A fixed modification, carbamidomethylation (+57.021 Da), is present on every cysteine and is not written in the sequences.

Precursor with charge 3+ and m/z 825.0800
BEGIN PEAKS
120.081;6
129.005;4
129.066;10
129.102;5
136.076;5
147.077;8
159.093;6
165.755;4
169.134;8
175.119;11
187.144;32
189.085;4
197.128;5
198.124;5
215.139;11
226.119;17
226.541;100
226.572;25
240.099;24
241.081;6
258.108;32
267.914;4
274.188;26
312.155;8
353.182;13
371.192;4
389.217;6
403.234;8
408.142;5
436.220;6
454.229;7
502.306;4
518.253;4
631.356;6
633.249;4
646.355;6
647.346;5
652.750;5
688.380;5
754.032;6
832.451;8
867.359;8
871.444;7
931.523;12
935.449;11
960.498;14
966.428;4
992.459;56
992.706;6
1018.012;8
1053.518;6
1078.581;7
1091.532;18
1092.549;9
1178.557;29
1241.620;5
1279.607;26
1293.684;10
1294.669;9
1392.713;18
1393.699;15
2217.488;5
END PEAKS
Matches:
- TIPQYEDYAVSQFVSVKDQGAK [fairly high, 90%]
Modifications: none
Intensity explained: 20%
Bonds covered: 9 of 21
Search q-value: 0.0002
Stretches of unproven order: T1-I2, P3-E6, D7-V10, S11-Q12, S15-V16, Q19-K22
Identified fragments:
120.081,imm. F
129.102,y1-H2O
136.076,imm. Y
187.144,a2
197.128,b2-H2O
215.139,b2
403.234,y4
518.253,y5
646.355,y6
647.346,y12^2
832.451,y8
871.444,y16^2
931.523,y9
1078.581,y10
1091.532,b19-NH3^2
1293.684,y12

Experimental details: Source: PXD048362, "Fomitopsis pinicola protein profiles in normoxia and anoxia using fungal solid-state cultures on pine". Sampled organism(s): Fomitopsis pinicola. Enzyme: trypsin. Mass spectrometer used: Orbitrap Exploris 480.